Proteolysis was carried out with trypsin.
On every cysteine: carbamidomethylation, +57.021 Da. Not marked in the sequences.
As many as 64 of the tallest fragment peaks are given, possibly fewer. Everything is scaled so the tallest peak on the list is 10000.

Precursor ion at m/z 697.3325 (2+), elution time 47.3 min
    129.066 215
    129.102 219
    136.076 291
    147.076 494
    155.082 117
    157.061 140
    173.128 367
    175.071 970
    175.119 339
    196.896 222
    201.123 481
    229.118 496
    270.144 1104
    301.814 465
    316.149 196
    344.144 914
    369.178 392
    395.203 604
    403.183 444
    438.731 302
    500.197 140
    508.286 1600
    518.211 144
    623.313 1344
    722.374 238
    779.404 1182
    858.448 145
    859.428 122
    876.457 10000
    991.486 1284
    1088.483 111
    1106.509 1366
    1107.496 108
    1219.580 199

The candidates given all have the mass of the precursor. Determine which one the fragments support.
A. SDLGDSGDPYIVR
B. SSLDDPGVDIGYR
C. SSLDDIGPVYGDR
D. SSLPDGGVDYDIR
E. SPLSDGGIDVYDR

Option: B; peptide: SSLDDPGVDIGYR. Matching b and y ions: 2 for A, 14 for B, 9 for C, 4 for D and 1 for E.

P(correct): 0.99
What each peak is: 136.08 imm. Y, 147.08 a2, 155.08 int PG, 157.06 b2-18, 173.13 int SL-28, 175.07 b2, 175.12 y1, 201.12 int SL, 229.12 int LD, 270.14 b3-18, 316.15 int SLD, 344.14 int LDD, 369.18 int DPGV, 395.20 y3, 403.18 b4, 438.73 y8(2+), 500.20 b5-18, 508.29 y4, 518.21 b5, 623.31 y5, 722.37 y6, 779.40 y7, 858.45 y8-18, 859.43 y8-17, 876.46 y8, 991.49 y9, 1106.51 y10, 1219.58 y11